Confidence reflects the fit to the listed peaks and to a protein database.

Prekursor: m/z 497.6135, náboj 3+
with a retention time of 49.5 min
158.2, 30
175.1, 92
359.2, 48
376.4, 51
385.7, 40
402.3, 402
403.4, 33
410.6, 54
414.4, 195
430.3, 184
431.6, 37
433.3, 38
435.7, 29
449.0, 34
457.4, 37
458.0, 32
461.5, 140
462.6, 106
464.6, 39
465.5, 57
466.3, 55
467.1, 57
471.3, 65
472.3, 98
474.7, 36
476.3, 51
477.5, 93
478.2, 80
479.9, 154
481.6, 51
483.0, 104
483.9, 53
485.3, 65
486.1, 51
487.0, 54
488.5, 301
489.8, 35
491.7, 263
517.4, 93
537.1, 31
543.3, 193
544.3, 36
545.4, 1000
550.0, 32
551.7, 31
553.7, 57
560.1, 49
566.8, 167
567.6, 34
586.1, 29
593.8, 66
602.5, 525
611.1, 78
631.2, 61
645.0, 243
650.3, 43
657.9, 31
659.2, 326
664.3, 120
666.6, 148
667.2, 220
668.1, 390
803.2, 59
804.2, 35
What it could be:
1. (+229.16)-EAIQRFDNLR	0.99
Calculated monoisotopic mass: 1489.8204 Da; Bonds covered: 8 of 9; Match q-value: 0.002; Neutral mass: 1489.819 Da; Stretches of unproven order: Q4-R5
What each peak is:
175.1 y1
359.2 b1
402.3 y3
403.4 y3 isotope
414.4 b5++
430.3 b2
474.7 y7++
491.7 prec-H2O+++
517.4 y4
543.3 b3
544.3 b3 isotope
545.4 b7++
566.8 y9++
602.5 b8++
659.2 b9++
664.3 y5

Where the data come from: Species: Homo sapiens. Recorded for this sample: run type: fraction series; material: hiPSC-derived pancreatic endocrine cells and adult pancreatic islets (mixed in TMT pool); extract: basic pH reversed-phase peptide fraction. Digest: trypsin. Instrument: Orbitrap Fusion, CID. Fragments were measured at unit resolution, so match them within 0.5 m/z.